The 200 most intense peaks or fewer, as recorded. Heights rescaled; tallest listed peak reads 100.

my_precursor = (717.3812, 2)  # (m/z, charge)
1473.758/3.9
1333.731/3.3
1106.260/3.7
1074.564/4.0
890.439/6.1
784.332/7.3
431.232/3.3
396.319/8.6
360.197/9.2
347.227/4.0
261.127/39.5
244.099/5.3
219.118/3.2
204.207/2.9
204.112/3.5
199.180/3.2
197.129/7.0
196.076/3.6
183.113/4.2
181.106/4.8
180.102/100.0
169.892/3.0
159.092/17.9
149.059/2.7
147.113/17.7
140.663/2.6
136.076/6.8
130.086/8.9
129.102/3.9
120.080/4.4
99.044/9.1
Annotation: y1-H2O = 129.102, y1-NH3 = 130.086, y1 = 147.113, b2-CH4SO = 197.129, b2 = 261.127, y3 = 347.227, b3 = 360.197, b4 = 431.232, y8 = 890.439, y10 = 1074.564
Matches:
1. IM(ox)VALGEEDLSIK [0.99]
PTMs: oxidation on M2; Chemical formula: C62H108N14O22S; Calculated mass: 1432.7483 Da; Error: -0.3 ppm; Share of listed intensity explained: 34%; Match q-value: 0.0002; Protein: [Pyruvate dehydrogenase (acetyl-transferring)] kinase isozyme 2, mitochondrial (Pdk2, Q9JK42); Residues: 275-287; Precursor neutral mass: 1432.748 Da

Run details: In terms of species, the sample is from Mus musculus. Sample details: material: heart mitochondria; extract: digitonin, BN-PAGE gel slices. Digestion of the proteins employed trypsin. Measurements were performed with Q Exactive as the instrument. Fragment m/z values are singly charged equivalents where a charge could be assigned, and as recorded otherwise.